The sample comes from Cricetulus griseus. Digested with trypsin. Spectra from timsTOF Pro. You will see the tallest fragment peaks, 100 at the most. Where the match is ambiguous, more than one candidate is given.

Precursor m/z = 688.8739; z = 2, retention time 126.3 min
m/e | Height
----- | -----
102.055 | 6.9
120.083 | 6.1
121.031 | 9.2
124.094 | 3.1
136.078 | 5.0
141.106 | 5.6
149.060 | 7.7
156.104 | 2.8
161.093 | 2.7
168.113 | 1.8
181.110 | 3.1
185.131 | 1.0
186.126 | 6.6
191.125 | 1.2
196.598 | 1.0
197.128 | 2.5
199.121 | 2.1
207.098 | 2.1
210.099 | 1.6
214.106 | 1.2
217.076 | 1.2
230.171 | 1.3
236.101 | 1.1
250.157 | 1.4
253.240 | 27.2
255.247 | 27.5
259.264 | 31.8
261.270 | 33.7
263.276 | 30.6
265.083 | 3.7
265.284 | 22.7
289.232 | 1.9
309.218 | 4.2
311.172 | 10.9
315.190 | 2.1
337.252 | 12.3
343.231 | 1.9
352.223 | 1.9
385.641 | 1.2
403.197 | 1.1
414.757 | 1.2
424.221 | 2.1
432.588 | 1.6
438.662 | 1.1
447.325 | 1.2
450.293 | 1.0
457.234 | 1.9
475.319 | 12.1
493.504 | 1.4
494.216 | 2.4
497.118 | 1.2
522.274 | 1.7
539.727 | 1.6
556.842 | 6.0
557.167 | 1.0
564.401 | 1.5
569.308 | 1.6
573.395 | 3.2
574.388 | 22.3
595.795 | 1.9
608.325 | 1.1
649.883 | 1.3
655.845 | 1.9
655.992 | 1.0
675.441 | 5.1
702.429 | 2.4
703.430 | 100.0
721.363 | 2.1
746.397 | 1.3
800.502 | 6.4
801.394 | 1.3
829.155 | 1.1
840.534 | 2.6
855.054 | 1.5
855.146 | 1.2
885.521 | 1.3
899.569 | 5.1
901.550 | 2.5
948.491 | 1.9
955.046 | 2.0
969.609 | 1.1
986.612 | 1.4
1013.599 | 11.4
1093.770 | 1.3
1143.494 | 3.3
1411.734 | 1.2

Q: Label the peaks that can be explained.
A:
- imm(E), 102.055
- y2, 265.083
- int(PVN), 311.172
- a2, 447.325
- b2, 475.319
- b3, 574.388
- b4, 703.430
- b7, 1013.599

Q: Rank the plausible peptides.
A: [TMTpro]-GLVEPVNVMD (0.98)

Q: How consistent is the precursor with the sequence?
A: Expected m/z 688.8744; deviation -0.7 ppm.

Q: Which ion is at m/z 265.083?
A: That's y2 at m/z 265.083, in other words the last 2 residues (MD), charge 1+.